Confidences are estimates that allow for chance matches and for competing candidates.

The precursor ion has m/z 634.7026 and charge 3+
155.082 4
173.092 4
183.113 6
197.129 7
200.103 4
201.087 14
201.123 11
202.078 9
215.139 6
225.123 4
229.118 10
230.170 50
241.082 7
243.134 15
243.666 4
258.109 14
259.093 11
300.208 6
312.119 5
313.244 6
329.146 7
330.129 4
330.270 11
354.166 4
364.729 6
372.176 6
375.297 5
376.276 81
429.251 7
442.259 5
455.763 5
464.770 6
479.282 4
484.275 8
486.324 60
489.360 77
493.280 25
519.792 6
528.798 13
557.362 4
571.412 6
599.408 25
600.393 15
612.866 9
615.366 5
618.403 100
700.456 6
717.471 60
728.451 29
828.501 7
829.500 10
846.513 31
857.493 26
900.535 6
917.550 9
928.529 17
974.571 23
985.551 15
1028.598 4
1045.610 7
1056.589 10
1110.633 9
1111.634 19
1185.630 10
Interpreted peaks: 376.276 = y1 | 489.360 = y2 | 618.403 = y3 | 717.471 = y4 | 846.513 = y5 | 917.550 = y6 | 974.571 = y7 | 1045.610 = y8 | 486.324 = b2 | 243.666 = b2(2+) | 599.408 = b3 | 300.208 = b3(2+) | 728.451 = b4 | 364.729 = b4(2+) | 857.493 = b5 | 429.251 = b5(2+) | 928.529 = b6 | 464.770 = b6(2+) | 985.551 = b7 | 493.280 = b7(2+) | 1056.589 = b8 | 528.798 = b8(2+) | 1185.630 = b9 | 600.393 = y3-18 | 828.501 = y5-18 | 455.763 = b6-18(2+) | 484.275 = b7-18(2+) | 519.792 = b8-18(2+) | 330.270 = a1 | 571.412 = a3 | 700.456 = a4 | 829.500 = a5 | 900.535 = a6 | 1028.598 = a8 | 173.092 = internal EA-28 | 200.103 = internal AGA | 201.087 = internal EA | 201.123 = internal EV-28 | 215.139 = internal LE-28 | 225.123 = internal LE-18 | 229.118 = internal EV | 241.082 = internal EE-18 | 243.134 = internal LE | 258.109 = internal EAG | 259.093 = internal EE | 312.119 = internal EEA-18 | 329.146 = internal EAGA | 330.129 = internal EEA | 354.166 = internal LEE-18 | 372.176 = internal LEE | 230.170 = intact tag
Peptide call: K(+229.16)QLEEAGAEVELK(+229.16)
Chance of being right: 0.98
Modified residues: a TMT 6/10/11-plex tag on K1 and a TMT 6/10/11-plex tag on K13 | Matched intensity: 91% | Measured neutral mass: 1901.086 Da | Stretches of unproven order: K1-Q2

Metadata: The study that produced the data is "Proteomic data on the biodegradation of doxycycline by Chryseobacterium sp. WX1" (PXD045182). Species: Chryseobacterium sp. P567. Sample conditions: strain: WX1; material: cells; time: 24 h; medium: doxycycline degradation medium. Proteins were cut into peptides with trypsin. Acquisition: HCD on Orbitrap Exploris 480.